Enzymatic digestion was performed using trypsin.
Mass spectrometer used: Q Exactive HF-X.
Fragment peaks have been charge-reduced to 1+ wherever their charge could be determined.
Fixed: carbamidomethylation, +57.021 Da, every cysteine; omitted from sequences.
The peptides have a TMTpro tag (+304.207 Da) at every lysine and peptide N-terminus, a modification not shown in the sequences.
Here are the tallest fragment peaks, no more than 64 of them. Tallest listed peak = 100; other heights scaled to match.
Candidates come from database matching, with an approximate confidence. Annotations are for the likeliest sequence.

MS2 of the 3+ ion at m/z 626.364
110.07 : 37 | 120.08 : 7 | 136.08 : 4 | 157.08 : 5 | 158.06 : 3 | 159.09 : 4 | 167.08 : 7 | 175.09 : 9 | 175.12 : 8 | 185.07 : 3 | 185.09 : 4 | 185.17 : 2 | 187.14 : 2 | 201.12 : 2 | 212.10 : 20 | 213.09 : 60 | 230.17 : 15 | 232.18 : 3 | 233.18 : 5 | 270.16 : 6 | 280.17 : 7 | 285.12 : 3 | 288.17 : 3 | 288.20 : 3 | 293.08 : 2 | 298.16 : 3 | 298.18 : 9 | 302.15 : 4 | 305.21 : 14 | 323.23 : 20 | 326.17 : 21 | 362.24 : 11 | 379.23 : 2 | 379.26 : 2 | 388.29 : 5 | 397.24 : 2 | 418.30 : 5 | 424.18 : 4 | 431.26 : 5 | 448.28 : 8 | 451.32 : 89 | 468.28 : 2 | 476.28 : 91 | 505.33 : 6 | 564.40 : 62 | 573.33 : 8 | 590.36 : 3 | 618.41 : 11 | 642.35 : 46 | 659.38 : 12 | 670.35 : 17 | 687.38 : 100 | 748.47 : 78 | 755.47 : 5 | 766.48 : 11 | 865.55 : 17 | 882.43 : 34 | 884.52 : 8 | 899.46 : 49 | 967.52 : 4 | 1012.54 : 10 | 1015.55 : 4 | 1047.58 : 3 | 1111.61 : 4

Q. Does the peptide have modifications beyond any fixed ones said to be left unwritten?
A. Yes, the following: oxidation on W9.

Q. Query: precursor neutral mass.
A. It is 1876.070 Da, since (m/z − 1.00728) × 3 gives that value.

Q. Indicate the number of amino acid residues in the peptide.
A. It contains 11 residues.

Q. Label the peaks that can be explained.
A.
451.32,y1
564.40,y2
766.48,y3
865.55,y4
362.24,b1
476.28,b2
573.33,b3
687.38,b4
899.46,b6
1012.54,b7
1111.61,b8
748.47,y3-H2O
670.35,b4-NH3
882.43,b6-NH3
448.28,a2
659.38,a4
185.09,internal PD-CO
212.10,internal NP
213.09,internal PD
302.15,internal VW[+15.9949]
326.17,internal PDI
424.18,internal PNPD
159.09,imm. W
305.21,tag ion

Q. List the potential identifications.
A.
* GNPNPDIVW[+15.9949]LK, strong, 90%

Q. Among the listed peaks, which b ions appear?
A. b1, b2, b3, b4, b6, b7 and b8.